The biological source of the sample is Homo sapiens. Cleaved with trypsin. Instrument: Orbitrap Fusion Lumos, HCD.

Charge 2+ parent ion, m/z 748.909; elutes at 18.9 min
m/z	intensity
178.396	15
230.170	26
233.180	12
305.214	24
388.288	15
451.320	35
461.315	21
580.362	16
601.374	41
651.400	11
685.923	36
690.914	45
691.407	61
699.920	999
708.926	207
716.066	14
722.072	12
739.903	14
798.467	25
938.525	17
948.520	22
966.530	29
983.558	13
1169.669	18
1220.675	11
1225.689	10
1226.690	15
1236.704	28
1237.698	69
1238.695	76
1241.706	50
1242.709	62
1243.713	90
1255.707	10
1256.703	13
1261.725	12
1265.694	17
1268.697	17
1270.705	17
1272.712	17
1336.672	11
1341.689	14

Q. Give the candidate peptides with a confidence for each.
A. (tmtpro)-RAS(ph)FAEK(tmtpro)
P(correct): 0.99

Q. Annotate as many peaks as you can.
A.
305.21	cleaved tag
451.32	y1
461.32	b1
580.36	y2
601.37	b3-H3PO4
651.40	y3
699.92	precursor-H3PO4^2
739.90	precursor-H2O^2
798.47	y4
938.53	y6-H3PO4
948.52	b6-H3PO4

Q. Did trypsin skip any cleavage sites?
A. Missed after R1; count 1.

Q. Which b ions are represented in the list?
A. b1.